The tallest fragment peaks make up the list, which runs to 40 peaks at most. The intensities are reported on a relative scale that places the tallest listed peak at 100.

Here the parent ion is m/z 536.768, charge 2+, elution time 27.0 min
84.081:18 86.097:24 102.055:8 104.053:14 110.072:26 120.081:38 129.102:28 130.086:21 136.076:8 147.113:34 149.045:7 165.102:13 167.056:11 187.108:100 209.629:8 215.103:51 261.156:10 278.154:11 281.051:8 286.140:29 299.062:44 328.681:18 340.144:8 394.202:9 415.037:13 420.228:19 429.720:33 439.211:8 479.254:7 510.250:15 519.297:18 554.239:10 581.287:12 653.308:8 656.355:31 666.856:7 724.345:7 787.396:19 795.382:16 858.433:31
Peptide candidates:
  DVAMHVAAMK (firm, 99%)
PTMs: none | Calculated mass: 1071.5205 Da | Share of listed intensity explained: 72% | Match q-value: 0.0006 | Source protein: Elongation factor Ts (tsf, Q0KA17) | Location: 174-183 | Protein's organism: Cupriavidus necator | Stretches of unproven order: none
Assigned peaks: 187.108 a2, 215.103 b2, 147.113 y1, 429.720 y8²⁺, 858.433 y8, 656.355 y6, 286.140 b3, 129.102 y1-H2O, 110.072 immonium H, 130.086 y1-NH3, 420.228 y4, 787.396 y7, 84.081 immonium K-NH3, 519.297 y5, 328.681 y6²⁺, 795.382 b8, 104.053 immonium M, 278.154 y2, 554.239 b5, 394.202 y7²⁺, 340.144 internal AMH, 653.308 b6, 439.211 internal VAMH, 479.254 y9²⁺, 724.345 b7

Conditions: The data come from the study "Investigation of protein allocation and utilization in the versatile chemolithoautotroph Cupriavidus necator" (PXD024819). The analysed material came from Cupriavidus necator H16. Sample details: strain: H16 (DSM 428); genome: GCA_000009285.2; material: whole cells; setting: chemostat steady state; medium: minimal medium, ammonium limitation (fructose carbon source); dilution rate: 0.20 per hour. The protease here was trypsin. Tandem mass spectra were obtained on Q Exactive HF by means of HCD fragmentation.